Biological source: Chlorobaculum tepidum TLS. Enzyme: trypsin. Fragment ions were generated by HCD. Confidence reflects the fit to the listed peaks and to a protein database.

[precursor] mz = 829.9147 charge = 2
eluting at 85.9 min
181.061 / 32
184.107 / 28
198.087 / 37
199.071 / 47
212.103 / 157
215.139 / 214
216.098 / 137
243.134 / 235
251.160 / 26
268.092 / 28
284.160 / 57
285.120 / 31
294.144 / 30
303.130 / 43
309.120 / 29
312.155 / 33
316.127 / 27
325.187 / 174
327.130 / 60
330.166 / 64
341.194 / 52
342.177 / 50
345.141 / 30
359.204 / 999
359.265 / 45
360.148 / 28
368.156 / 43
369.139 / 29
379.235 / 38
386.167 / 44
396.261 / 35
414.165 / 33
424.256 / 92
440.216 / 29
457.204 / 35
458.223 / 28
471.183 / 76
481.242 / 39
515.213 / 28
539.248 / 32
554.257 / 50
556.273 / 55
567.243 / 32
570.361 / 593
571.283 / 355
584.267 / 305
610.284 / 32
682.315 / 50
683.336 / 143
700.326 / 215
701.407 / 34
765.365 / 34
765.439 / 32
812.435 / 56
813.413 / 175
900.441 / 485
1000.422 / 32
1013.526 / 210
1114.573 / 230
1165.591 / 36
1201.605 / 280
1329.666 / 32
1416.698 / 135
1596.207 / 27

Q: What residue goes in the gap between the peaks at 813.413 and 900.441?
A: The distance between the peaks is 87.028, which fits the residue mass of serine (S), 87.032.

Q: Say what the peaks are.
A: y3 = 359.204; y5 = 571.283; y6 = 700.326; y7 = 813.413; y8 = 900.441; y9 = 1013.526; y10 = 1114.573; y11 = 1201.605; y12 = 1329.666; y13 = 1416.698; b2 = 243.134; b3 = 330.166; b4 = 458.223; y3-H2O = 341.194; y3-NH3 = 342.177; y4-NH3 = 457.204; y5-NH3 = 554.257; y6-H2O = 682.315; b3-H2O = 312.155; b4-H2O = 440.216; a2 = 215.139; internal-SQ-H2O = 198.087; internal-SQ = 216.098; internal-SQS-H2O = 285.120; internal-SQS = 303.130; internal-ESQ-H2O = 327.130; internal-ESQ = 345.141

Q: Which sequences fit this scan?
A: IESQSTLSIEPDPSR (very high)

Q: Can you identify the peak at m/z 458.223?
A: The annotation at m/z 458.223 is b4, which stands for the first 4 residues (IESQ), charge 1+.